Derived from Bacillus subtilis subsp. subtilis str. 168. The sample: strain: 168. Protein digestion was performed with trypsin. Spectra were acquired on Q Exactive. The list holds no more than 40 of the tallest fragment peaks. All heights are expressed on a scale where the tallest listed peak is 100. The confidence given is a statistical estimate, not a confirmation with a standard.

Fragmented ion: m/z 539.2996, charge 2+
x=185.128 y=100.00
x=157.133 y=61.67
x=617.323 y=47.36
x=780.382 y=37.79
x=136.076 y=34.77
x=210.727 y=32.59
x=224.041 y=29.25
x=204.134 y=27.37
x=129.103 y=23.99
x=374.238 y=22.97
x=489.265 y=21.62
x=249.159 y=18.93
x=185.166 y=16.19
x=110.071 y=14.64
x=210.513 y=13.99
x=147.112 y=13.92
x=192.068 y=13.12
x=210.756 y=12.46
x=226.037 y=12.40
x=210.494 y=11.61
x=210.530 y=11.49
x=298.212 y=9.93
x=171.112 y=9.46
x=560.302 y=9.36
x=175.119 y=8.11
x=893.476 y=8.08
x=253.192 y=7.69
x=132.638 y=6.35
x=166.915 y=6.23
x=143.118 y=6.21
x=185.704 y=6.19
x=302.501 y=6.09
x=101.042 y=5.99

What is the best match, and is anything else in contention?
IALYGAN[Deamidated]GIGK [99%]

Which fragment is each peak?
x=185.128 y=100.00 b2
x=157.133 y=61.67 a2
x=617.323 y=47.36 y7
x=780.382 y=37.79 y8
x=136.076 y=34.77 imm. Y
x=210.727 y=32.59 ?
x=224.041 y=29.25 ?
x=204.134 y=27.37 y2
x=129.103 y=23.99 y1-H2O
x=374.238 y=22.97 y4
x=489.265 y=21.62 y5
x=249.159 y=18.93 ?
x=185.166 y=16.19 ?
x=110.071 y=14.64 ?
x=210.513 y=13.99 ?
x=147.112 y=13.92 y1
x=192.068 y=13.12 ?
x=210.756 y=12.46 ?
x=226.037 y=12.40 ?
x=210.494 y=11.61 ?
x=210.530 y=11.49 ?
x=298.212 y=9.93 b3
x=171.112 y=9.46 internal-GI
x=560.302 y=9.36 y6
x=175.119 y=8.11 ?
x=893.476 y=8.08 y9
x=253.192 y=7.69 ?
x=132.638 y=6.35 ?
x=166.915 y=6.23 ?
x=143.118 y=6.21 internal-GI-CO
x=185.704 y=6.19 ?
x=302.501 y=6.09 ?
x=101.042 y=5.99 ?

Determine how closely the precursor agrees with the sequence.
The calculated m/z is 539.3006, so the error is -1.8 ppm.

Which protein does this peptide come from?
Uncharacterized ABC transporter ATP-binding protein YfmM (yfmM, O34512), residues 353 to 363.

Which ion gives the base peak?
The identity of the m/z 185.128 peak is b2: the first 2 residues (IA), charge 1+.

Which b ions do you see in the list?
b2 and b3.